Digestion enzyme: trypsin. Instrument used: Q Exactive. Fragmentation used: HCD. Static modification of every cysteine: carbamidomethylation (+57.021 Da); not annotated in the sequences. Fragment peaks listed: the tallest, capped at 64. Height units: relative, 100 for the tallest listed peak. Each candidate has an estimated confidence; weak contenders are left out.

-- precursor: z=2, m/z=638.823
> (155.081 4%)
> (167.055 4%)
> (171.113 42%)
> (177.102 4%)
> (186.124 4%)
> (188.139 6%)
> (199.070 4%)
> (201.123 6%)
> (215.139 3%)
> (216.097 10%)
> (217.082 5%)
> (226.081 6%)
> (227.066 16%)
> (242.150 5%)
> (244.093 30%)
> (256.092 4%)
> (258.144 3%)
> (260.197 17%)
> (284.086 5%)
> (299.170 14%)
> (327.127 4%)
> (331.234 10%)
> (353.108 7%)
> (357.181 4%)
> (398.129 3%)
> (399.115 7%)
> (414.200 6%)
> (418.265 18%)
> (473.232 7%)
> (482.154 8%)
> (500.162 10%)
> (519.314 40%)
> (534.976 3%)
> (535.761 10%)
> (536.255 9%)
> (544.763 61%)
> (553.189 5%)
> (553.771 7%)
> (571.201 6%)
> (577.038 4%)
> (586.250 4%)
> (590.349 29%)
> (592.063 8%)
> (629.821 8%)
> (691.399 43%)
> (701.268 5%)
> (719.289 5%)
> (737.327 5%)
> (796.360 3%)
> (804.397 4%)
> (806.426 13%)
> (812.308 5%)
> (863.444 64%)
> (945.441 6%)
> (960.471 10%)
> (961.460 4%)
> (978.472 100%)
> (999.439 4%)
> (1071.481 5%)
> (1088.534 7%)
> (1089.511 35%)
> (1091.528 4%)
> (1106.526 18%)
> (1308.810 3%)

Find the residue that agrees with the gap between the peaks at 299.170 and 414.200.
Peak-to-peak difference 115.030; matches asparagine (N) with deamidation, residue mass 115.027.

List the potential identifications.
GLQN[Deamidated]GDTATSAIK
Match probability: 0.99

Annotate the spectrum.
171.113 (b2); 199.070 (int DT-H2O); 216.097 (int QN[Deamidated]-CO); 217.082 (int DT); 242.150 (int LQ); 244.093 (int QN[Deamidated]); 260.197 (y2); 299.170 (b3); 331.234 (y3); 414.200 (b4); 418.265 (y4); 519.314 (y5); 544.763 (y11-H2O 2+); 553.771 (y11 2+); 586.250 (b6); 590.349 (y6); 629.821 (p-H2O 2+); 691.399 (y7); 806.426 (y8); 863.444 (y9); 960.471 (y10-H2O); 961.460 (y10-NH3); 978.472 (y10); 999.439 (b11-H2O); 1088.534 (y11-H2O); 1089.511 (y11-NH3); 1106.526 (y11)

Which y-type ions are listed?
y2, y3, y4, y5, y6, y7, y8, y9, y10 and y11.